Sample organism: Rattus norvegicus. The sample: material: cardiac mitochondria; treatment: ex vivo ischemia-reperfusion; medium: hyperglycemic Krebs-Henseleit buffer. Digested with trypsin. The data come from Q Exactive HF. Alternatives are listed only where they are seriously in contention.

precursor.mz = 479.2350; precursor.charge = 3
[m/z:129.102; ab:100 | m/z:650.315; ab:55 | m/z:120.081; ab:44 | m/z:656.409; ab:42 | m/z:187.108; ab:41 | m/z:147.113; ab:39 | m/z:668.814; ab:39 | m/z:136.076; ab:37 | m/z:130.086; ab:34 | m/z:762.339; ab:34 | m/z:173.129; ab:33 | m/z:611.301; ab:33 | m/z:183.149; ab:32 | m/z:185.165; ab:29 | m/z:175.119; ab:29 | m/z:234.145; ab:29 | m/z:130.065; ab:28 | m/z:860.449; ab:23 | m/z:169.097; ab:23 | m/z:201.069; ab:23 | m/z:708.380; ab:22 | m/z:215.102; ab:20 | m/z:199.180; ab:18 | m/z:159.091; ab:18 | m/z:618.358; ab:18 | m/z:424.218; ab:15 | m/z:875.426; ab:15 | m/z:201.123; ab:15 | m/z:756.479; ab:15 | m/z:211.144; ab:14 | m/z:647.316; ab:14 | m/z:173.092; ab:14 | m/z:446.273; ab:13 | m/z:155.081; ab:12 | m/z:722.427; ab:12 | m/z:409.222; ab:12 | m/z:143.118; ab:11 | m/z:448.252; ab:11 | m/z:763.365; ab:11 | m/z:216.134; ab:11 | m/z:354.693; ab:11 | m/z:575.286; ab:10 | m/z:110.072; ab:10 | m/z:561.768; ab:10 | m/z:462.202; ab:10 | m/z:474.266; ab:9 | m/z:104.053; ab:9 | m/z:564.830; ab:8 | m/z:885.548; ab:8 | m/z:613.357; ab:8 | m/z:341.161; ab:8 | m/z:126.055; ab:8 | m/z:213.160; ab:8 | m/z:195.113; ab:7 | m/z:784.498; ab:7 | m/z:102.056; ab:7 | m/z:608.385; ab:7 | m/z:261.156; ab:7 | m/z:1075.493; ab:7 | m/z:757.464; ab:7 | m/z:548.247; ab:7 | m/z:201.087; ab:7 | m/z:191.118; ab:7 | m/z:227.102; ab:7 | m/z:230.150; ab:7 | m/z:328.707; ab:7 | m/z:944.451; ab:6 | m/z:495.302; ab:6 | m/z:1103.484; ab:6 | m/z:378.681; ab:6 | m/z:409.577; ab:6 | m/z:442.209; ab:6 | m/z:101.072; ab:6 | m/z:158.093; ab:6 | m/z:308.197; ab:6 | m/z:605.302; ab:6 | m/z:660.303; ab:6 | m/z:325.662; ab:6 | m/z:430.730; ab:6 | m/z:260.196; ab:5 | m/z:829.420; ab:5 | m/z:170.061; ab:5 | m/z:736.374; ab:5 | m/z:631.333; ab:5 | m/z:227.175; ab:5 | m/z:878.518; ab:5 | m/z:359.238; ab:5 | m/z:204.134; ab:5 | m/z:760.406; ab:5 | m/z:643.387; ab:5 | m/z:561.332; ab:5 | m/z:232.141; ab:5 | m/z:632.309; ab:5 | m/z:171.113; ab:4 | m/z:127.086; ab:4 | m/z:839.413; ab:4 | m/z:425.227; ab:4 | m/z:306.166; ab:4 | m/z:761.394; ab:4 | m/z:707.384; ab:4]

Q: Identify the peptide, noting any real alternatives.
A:
1. VDVFREDLC(+125.05)SK | 0.99

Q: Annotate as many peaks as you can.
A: {"147.113": "y1", "234.145": "y2", "462.202": "y3", "575.286": "y4", "561.768": "y8++", "611.301": "y9++", "668.814": "y10++", "215.102": "b2", "129.102": "y1-H2O", "130.086": "y1-NH3", "216.134": "y2-H2O", "660.303": "y10-NH3++", "187.108": "a2", "548.247": "int FRED", "102.056": "imm E", "120.081": "imm F"}